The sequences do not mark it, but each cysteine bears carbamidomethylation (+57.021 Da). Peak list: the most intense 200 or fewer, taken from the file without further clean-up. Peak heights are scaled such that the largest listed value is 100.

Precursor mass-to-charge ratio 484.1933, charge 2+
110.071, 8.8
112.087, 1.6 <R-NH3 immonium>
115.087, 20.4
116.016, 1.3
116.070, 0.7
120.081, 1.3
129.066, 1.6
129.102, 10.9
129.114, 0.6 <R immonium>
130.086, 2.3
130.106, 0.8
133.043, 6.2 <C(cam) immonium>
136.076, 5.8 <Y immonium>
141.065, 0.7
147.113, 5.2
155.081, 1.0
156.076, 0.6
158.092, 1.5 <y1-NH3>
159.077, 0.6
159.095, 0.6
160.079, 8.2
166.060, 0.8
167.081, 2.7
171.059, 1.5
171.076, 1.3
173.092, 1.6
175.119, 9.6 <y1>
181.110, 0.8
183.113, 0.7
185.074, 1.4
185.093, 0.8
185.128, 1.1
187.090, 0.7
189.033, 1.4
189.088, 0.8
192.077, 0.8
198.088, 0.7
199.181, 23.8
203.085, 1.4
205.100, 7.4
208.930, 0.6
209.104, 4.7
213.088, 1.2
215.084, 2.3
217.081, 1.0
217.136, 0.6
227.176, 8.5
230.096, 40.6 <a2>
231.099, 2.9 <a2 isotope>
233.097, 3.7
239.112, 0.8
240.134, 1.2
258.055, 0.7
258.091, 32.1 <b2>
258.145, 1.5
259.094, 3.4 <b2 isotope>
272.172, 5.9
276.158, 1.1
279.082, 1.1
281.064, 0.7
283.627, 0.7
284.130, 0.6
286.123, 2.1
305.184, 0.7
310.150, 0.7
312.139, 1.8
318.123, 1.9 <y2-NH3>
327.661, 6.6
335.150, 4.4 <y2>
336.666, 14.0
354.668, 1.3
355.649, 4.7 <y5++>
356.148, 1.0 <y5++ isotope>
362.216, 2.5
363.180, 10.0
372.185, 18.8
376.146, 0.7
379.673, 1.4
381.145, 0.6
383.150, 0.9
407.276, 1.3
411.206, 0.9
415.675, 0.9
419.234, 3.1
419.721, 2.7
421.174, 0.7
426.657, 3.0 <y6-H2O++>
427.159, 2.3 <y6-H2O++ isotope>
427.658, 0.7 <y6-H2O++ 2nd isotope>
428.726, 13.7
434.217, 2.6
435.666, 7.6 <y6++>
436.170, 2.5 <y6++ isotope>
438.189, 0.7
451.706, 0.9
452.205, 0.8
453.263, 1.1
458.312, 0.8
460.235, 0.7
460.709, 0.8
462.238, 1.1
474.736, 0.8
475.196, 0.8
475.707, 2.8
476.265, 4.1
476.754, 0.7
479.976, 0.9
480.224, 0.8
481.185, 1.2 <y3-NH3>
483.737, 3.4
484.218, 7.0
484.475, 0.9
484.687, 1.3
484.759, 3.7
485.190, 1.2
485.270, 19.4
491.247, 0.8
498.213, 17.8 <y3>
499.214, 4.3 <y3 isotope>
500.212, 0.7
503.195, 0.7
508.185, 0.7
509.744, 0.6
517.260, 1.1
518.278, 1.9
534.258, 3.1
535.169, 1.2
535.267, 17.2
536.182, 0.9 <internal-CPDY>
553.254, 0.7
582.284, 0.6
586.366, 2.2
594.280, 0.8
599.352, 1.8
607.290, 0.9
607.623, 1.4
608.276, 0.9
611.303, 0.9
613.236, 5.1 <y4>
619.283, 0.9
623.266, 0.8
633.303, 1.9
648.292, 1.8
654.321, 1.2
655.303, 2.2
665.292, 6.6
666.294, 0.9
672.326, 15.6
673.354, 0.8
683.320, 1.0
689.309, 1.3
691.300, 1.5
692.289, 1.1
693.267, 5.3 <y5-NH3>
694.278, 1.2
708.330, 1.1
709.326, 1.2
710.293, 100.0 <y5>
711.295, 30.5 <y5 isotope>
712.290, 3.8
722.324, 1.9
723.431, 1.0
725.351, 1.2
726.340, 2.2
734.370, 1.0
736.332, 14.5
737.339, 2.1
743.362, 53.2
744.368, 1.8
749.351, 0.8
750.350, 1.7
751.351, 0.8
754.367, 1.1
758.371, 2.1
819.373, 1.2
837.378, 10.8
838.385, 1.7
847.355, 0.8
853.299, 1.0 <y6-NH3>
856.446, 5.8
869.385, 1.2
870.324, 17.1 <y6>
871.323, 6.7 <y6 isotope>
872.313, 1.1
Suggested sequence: PCPDYCR
Probability correct: 99%
Runners-up: none found
PTMs: only the fixed ones | Chemical formula: C39H58N12O13S2 | Monoisotopic mass: 966.3688 Da | Precursor error: +3.4 ppm | Intensity explained: 40% | Bond coverage: 6 of 6 | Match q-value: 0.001 | Protein match: Glypican-1 (Gpc1, Q9QZF2) | Species: Mus musculus | Residues whose order the peaks leave open: none

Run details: The sample was taken from Mus musculus. Experimental condition: material: primary myoblasts; genotype: floxed control (Tnf flox); time: 2 days differentiation; extract: cytoplasmic protein fraction. The enzyme used for digestion was trypsin. The fragmentation method was HCD, and the measurements were made on Orbitrap Exploris 480.